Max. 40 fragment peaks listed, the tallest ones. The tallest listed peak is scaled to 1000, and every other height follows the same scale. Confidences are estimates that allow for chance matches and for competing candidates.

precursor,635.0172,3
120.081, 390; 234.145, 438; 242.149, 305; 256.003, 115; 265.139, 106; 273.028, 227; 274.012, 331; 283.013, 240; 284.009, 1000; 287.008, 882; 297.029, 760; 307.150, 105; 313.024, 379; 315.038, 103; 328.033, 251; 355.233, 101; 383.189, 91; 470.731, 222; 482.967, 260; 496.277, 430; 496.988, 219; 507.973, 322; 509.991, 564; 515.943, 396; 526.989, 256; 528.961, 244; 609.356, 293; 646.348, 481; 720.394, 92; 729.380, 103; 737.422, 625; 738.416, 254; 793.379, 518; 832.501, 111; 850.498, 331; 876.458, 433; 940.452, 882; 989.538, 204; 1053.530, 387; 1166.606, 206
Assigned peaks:
y(2): 234.145
y(6): 646.348
y(7): 793.379
y(8): 940.452
y(8)^2: 470.731
y(9): 1053.530
y(10): 1166.606
b(4): 383.189
b(5): 496.277
b(6): 609.356
b(7): 737.422
b(8): 850.498
y(7)-CH4SO: 729.380
y(9)-CH4SO: 989.538
b(7)-NH3: 720.394
b(8)-H2O: 832.501
LQ internal: 242.149
ILQ internal: 355.233
F immonium: 120.081
Best hit: LDGPILQILFM[+15.9949]NNAISK [confident, 99%]
Modifications: oxidation on M11
Calculated mass: 1902.0285 Da
Intensity explained: 45%
Backbone bonds with an ion: 9 of 16
Protein match: Zinc finger CCHC domain-containing protein 8 (ZCCHC8, Q6NZY4)
Position in protein: 90-106
Species: Homo sapiens
Order taken from the database: L1-P4, N12-I15, S16-K17

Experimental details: The sample material stems from Homo sapiens. Cleaved with trypsin. Fragmentation mode: HCD.